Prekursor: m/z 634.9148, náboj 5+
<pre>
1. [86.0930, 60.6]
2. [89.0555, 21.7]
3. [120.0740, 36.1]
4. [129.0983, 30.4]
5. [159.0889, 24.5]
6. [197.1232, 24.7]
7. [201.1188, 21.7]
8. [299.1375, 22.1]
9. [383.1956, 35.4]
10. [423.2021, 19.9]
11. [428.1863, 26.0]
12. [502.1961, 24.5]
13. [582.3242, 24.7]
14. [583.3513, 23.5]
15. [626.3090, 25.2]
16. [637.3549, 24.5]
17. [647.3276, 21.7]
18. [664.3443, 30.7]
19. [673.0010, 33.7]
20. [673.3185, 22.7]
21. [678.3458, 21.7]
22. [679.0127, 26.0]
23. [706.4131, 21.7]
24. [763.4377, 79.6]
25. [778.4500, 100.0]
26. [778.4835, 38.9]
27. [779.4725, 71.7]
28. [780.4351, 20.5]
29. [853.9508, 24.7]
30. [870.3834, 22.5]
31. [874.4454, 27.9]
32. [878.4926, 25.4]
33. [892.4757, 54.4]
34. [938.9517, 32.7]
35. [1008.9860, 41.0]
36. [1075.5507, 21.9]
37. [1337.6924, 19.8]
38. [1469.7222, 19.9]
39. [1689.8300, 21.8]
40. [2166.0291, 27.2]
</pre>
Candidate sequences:
1) KGVSAH[+57.0215]QITTGEAC[+57.0215]HLEASMIEGAFDLLK [long shot, 20%]
2) [+57.0215]-KGVSAHQITTGEAC[+57.0215]HLEASMIEGAFDLLK [long shot, 10%]
3) K[+57.0215]GVSAHQITTGEAC[+57.0215]HLEASMIEGAFDLLK [long shot, 5%]
4) something unlisted [likely, 65%]
What each peak is (first sequence):
<pre>
1. [86.0930, 60.6] = unassigned
2. [89.0555, 21.7] = unassigned
3. [120.0740, 36.1] = unassigned
4. [129.0983, 30.4] = unassigned
5. [159.0889, 24.5] = unassigned
6. [197.1232, 24.7] = unassigned
7. [201.1188, 21.7] = unassigned
8. [299.1375, 22.1] = unassigned
9. [383.1956, 35.4] = b7++
10. [423.2021, 19.9] = unassigned
11. [428.1863, 26.0] = unassigned
12. [502.1961, 24.5] = unassigned
13. [582.3242, 24.7] = unassigned
14. [583.3513, 23.5] = unassigned
15. [626.3090, 25.2] = b17+++
16. [637.3549, 24.5] = b6+
17. [647.3276, 21.7] = unassigned
18. [664.3443, 30.7] = unassigned
19. [673.0010, 33.7] = unassigned
20. [673.3185, 22.7] = unassigned
21. [678.3458, 21.7] = unassigned
22. [679.0127, 26.0] = b19+++
23. [706.4131, 21.7] = y6+
24. [763.4377, 79.6] = y7+
25. [778.4500, 100.0] = unassigned
26. [778.4835, 38.9] = unassigned
27. [779.4725, 71.7] = unassigned
28. [780.4351, 20.5] = unassigned
29. [853.9508, 24.7] = unassigned
30. [870.3834, 22.5] = unassigned
31. [874.4454, 27.9] = b16++
32. [878.4926, 25.4] = b8+
33. [892.4757, 54.4] = y8+
34. [938.9517, 32.7] = b17++
35. [1008.9860, 41.0] = b19-H2O++
36. [1075.5507, 21.9] = unassigned
37. [1337.6924, 19.8] = b13+
38. [1469.7222, 19.9] = unassigned
39. [1689.8300, 21.8] = unassigned
40. [2166.0291, 27.2] = b20+
</pre>

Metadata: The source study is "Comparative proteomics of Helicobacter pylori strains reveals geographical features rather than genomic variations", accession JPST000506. Experimental condition: organism: Helicobacter pylori. The proteins had been digested by trypsin.